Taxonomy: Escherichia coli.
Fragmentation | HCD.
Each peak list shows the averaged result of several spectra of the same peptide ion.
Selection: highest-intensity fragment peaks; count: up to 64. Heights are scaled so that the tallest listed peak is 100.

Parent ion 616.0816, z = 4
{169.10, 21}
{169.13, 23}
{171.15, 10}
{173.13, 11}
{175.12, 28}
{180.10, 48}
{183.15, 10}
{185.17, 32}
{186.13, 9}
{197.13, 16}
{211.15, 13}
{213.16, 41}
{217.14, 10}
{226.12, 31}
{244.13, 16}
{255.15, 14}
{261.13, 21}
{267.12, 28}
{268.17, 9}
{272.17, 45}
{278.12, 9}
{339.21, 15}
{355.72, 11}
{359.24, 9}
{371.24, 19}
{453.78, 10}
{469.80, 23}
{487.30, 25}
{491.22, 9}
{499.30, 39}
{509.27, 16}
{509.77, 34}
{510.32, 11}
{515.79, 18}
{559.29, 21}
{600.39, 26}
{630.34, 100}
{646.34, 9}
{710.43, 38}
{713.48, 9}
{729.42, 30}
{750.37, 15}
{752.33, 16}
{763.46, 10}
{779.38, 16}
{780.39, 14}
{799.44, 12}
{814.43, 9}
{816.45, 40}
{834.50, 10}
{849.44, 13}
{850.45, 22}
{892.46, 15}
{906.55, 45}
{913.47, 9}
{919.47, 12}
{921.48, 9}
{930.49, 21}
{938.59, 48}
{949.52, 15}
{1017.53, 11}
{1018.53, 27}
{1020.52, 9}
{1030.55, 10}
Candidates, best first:
1) LRSELAEKESQQLDAYLQALR (90%)
Mods: none | Formula: C106H177N31O36 | Explained intensity: 11% | From protein: Miniconductance mechanosensitive channel MscM (mscM, P39285) | Residues whose order the peaks leave open: L1-E7, K8-L13, A19-L20
Marked peaks: 175.12 y1, 359.24 y3, 487.30 y4, 600.39 y5, 763.46 y6, 799.44 b7, 814.43 b14++, 834.50 y7, 949.52 y8